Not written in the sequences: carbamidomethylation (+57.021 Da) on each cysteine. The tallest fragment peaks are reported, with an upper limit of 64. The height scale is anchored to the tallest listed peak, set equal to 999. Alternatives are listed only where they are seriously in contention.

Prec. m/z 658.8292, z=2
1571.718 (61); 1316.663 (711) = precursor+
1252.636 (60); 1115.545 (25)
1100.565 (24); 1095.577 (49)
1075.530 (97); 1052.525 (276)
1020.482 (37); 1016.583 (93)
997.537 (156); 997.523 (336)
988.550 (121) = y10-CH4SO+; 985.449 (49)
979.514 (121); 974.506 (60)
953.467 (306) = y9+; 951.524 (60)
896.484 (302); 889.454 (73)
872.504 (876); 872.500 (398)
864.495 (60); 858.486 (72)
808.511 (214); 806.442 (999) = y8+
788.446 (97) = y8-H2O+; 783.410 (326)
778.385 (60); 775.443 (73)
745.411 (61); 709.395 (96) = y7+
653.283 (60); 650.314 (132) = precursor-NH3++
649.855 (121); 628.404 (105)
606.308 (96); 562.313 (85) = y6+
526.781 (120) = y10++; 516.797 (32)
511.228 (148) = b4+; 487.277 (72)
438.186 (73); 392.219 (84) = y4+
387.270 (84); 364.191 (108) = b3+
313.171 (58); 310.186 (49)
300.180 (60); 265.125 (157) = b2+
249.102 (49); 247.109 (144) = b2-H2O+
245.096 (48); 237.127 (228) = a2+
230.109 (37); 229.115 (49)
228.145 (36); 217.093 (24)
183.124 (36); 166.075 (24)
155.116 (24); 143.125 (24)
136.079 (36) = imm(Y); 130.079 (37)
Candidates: {"TYVM[Oxidation]PFGLGTSK": "99%"}
Monoisotopic mass: 1315.6482 Da
Precursor mass error: -3.3 ppm
Bond coverage: 6 of 11
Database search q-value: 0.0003
Order taken from the database: T1-Y2, G7-L8, G9-K12

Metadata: The proteins underwent trypsin digestion.